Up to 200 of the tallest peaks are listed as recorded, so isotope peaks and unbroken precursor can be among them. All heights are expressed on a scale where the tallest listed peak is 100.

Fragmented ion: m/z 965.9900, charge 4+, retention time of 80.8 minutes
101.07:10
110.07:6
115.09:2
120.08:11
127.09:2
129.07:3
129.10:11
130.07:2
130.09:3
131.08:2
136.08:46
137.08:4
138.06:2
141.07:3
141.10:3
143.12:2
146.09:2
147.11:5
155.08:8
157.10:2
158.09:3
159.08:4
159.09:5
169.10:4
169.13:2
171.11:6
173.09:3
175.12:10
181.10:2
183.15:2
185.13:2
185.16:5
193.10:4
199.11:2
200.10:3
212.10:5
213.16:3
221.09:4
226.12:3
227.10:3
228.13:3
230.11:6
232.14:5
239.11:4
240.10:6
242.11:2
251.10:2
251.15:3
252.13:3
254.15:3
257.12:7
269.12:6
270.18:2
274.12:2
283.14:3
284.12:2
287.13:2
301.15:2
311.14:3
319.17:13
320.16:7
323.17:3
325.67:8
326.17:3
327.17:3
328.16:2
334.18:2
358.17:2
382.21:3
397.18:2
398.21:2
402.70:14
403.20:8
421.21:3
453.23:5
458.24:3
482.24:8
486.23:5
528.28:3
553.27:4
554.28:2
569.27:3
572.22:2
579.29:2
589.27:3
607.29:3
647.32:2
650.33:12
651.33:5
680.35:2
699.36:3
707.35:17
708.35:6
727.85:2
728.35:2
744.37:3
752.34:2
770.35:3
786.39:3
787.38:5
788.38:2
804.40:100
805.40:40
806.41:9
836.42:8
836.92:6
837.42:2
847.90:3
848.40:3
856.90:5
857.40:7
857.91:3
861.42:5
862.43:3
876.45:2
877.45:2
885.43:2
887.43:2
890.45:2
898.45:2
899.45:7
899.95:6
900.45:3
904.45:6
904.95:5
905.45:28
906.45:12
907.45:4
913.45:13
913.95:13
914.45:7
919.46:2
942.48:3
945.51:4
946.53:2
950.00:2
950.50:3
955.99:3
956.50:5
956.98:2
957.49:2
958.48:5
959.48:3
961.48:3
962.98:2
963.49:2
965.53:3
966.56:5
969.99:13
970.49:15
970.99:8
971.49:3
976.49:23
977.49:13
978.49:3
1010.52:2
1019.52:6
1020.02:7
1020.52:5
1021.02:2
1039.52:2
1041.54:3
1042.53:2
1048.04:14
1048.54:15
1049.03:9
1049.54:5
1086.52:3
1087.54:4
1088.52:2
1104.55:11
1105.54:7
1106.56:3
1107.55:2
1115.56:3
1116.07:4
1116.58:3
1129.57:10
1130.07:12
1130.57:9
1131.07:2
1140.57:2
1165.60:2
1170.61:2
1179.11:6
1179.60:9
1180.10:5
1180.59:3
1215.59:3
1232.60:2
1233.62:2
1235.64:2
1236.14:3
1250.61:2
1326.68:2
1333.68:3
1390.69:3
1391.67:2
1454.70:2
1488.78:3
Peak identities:
175.12: y1 +R
232.14: y2 +G
319.17: y3 +S
482.24: y4 +Y
553.27: y5 +A
650.33: y6 +P
325.67: y6(2+)
707.35: y7 +G
804.40: y8 +P
402.70: y8(2+)
905.45: y9 +T
453.23: y9(2+)
976.49: y10 +A
1104.55: y11 +Q
1232.60: y12 +Q
1390.69: y14 +GT
171.11: b2 +IG
334.18: b3 +Y
421.21: b4 +S
607.29: b5 +W
770.35: b6 +Y
898.45: b7 +K
1454.70: b12
727.85: b12(2+)
856.90: b15(2+) +GNS
913.45: b16(2+) +L
969.99: b17(2+) +I
1019.52: b18(2+) +V
1048.04: b19(2+) +G
1129.57: b20(2+) +Y
1179.11: b21(2+) +V
1235.64: b22(2+) +I
919.46: b25(3+) +GTQ
158.09: y1-NH3
787.38: y8-NH3
887.43: y9-H2O
958.48: y10-H2O
1086.52: y11-H2O
1215.59: y12-NH3
589.27: b5-H2O
752.34: b6-H2O
847.90: b15-H2O(2+)
904.45: b16-H2O(2+)
1010.52: b18-H2O(2+)
1039.52: b19-NH3(2+)
143.12: a2
579.29: a5
127.09: int PG-CO
129.10: int VG-CO
131.08: int GT-CO
141.07: int GT-H2O
141.10: int PA-CO
155.08: int PG
157.10: int VG
159.08: int GT
169.10: int PA
173.09: int AT
181.10: int TP-H2O
185.16: int IV-CO
193.10: int GY-CO
199.11: int TP
200.10: int QA
212.10: int TQ-H2O
213.16: int IV
221.09: int GY
226.12: int GPA
230.11: int TQ
251.10: int YS
252.13: int PGP
257.12: int QQ
269.12: int GTQ-H2O
270.18: int IVG
274.12: int SW
283.14: int QAT-H2O
287.13: int GTQ
301.15: int QAT
320.16: int VGY
323.17: int PGPA
327.17: int ATPG
328.16: int QQA
358.17: int TQQ
486.23: int PGPAY
101.07: Q immonium
136.08: Y immonium
159.09: W immonium
137.08: Y immonium M+1
326.17: y6(2+) M+1
403.20: y8(2+) M+1
554.28: y5 M+1
651.33: y6 M+1
708.35: y7 M+1
728.35: b12(2+) M+1
788.38: y8-NH3 M+1
805.40: y8 M+1
806.41: y8 M+2
848.40: b15-H2O(2+) M+1
857.40: b15(2+) M+1
857.91: b15(2+) M+2
899.45: b7 M+1
904.95: b16-H2O(2+) M+1
906.45: y9 M+1
907.45: y9 M+2
913.95: b16(2+) M+1
914.45: b16(2+) M+2
959.48: y10-H2O M+1
970.49: b17(2+) M+1
970.99: b17(2+) M+2
971.49: b17(2+) M+3
977.49: y10 M+1
978.49: y10 M+2
1020.02: b18(2+) M+1
1020.52: b18(2+) M+2
1021.02: b18(2+) M+3
1048.54: b19(2+) M+1
1049.03: b19(2+) M+2
1049.54: b19(2+) M+3
1087.54: y11-H2O M+1
1105.54: y11 M+1
1106.56: y11 M+2
1130.07: b20(2+) M+1
1130.57: b20(2+) M+2
1131.07: b20(2+) M+3
1179.60: b21(2+) M+1
1180.10: b21(2+) M+2
1180.59: b21(2+) M+3
1236.14: b22(2+) M+1
Peptide matches: {"IGYSWYKGERVDGNSLIVGYVIGTQQATPGPAYSGR with an M+1 precursor": "90%"}
Source protein: Cell adhesion molecule CEACAM6 (CEACAM6, P40199); Location: 63-98; Stretches of unproven order: I1-G2, G8-D12, G13-S15, G23-T24

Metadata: Sample origin: Homo sapiens. Conditions of this sample: material: breast tumor biopsy tissue; clinical group: breast adenocarcinoma. Proteolytic enzyme: trypsin. Fragmentation was done with HCD.